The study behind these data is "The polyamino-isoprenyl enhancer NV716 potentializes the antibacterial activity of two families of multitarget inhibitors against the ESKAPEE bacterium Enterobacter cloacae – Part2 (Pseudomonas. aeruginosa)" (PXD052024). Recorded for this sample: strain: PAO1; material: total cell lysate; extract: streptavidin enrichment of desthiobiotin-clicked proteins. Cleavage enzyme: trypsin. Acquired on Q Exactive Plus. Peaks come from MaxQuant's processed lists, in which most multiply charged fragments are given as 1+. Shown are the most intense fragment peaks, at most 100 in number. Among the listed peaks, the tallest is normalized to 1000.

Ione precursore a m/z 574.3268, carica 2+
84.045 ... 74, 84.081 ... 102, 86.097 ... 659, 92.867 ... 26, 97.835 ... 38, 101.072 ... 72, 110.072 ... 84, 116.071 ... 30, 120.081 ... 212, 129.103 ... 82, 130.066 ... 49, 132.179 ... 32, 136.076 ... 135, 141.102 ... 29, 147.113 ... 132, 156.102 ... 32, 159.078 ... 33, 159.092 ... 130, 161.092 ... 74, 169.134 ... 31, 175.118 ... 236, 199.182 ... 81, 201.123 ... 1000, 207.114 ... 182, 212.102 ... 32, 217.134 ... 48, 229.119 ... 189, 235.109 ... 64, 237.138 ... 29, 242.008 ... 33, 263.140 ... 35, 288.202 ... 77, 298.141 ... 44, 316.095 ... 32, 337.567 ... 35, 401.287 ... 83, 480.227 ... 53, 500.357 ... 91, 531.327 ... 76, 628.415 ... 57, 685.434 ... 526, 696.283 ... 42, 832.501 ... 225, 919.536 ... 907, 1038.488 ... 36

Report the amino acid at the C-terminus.
Arginine, i.e. R.

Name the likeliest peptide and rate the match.
DISFGQVLLR
P(correct): 0.99

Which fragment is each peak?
{"immonium Q-NH3": 84.05, "immonium L/I": 86.10, "immonium Q": 101.07, "immonium F": 120.08, "y(1)+": 175.12, "a(2)+": 201.12, "int(SF-CO)": 207.11, "b(2)+": 229.12, "int(SF)": 235.11, "y(2)+": 288.20, "b(3)-H2O+": 298.14, "y(3)+": 401.29, "y(4)+": 500.36, "y(5)+": 628.42, "y(6)+": 685.43, "y(7)+": 832.50, "y(8)+": 919.54}